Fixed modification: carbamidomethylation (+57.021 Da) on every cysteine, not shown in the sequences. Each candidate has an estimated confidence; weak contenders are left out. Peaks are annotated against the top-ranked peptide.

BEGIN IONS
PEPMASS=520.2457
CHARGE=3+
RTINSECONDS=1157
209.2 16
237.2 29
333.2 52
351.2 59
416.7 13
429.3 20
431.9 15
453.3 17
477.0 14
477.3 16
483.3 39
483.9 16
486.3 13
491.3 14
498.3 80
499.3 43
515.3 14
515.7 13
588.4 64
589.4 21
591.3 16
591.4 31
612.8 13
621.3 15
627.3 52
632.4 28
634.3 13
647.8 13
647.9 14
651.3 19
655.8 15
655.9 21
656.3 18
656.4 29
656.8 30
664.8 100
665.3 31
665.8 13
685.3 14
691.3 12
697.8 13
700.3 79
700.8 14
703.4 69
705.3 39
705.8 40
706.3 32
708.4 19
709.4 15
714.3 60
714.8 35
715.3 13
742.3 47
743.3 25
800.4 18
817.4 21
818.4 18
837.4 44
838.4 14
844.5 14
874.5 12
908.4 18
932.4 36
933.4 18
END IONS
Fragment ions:
* 588.4 = y5
* 703.4 = y6
* 817.4 = y7
* 932.4 = y8
* 237.2 = b2
* 351.2 = b3
* 498.3 = b4
* 627.3 = b5
* 742.3 = b6
* 486.3 = b8²⁺
* 621.3 = b10²⁺
* 664.8 = b11²⁺
* 714.3 = b12²⁺
* 800.4 = y7-NH3
* 333.2 = b3-H2O
* 655.9 = b11-H2O²⁺
* 209.2 = a2
* 589.4 = y5 iso1
* 743.3 = b6 iso1
* 933.4 = y8 iso1
Assignment: HVNFEDNDNRSVL
Conf.: secure
Alternatives: none close
Elemental formula: C65H99N21O24 | Error: -1.2 ppm | Bonds covered: 10 of 12 | From protein: Carbonic anhydrase 1 (CA1, P00915) | Protein positions: 68-80 | Protein's organism: Homo sapiens | Observed mass: 1557.715 Da | Residues the ladder does not order: H1-V2, N9-R10

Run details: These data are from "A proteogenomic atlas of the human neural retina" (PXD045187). The material is from Homo sapiens. Sample conditions: material: neural retina; clinical group: healthy (no visual impairment). The protease used was chymotrypsin. Data acquired on timsTOF Pro 2. The fragment scans are low resolution (about ±0.5 m/z).